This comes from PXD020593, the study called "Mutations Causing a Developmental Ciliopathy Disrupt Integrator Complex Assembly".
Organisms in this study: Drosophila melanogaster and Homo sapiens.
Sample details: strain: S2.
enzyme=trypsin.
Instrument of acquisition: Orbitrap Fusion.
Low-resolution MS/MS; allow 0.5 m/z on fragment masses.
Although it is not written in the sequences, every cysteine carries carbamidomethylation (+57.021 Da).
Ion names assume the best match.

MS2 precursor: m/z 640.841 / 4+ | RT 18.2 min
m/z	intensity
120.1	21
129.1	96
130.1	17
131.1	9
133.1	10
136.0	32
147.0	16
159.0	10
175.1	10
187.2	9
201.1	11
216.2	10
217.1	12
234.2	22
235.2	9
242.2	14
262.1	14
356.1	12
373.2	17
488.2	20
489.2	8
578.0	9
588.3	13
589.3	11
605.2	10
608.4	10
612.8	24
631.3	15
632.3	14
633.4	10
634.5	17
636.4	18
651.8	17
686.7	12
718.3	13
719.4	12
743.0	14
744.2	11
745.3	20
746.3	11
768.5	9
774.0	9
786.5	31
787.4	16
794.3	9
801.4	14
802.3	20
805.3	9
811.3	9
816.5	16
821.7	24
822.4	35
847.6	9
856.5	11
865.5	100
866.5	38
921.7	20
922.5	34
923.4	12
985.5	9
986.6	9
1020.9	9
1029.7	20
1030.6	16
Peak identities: y1 +R = 175.1, y3 +TP = 373.2, y6 +LMK = 745.3, y7 +A = 816.5, y14²⁺ = 786.5, y16²⁺ +TG = 865.5, b2²⁺ +QQ = 129.1, b6 = 631.3, b12²⁺ = 608.4, y3-NH3 = 356.1, p-H2O⁴⁺ = 636.4, immonium F = 120.1, y6 isotope = 746.3
Proposed peptide: QQFGGLEATGILDEATLALMKTPR
ID confidence: firm, 98%
Mods: none | Matched intensity: 33% | Backbone bonds with an ion: 9 of 23 | Protein match: Matrix metalloproteinase-17 (MMP17, Q9ULZ9) | Residues: 86-109 | Organism: Homo sapiens | Observed mass: 2559.335 Da | Stretches of unproven order: F3-L6, E7-A8, T9-G10, D13-L17, L19-K21, T22-P23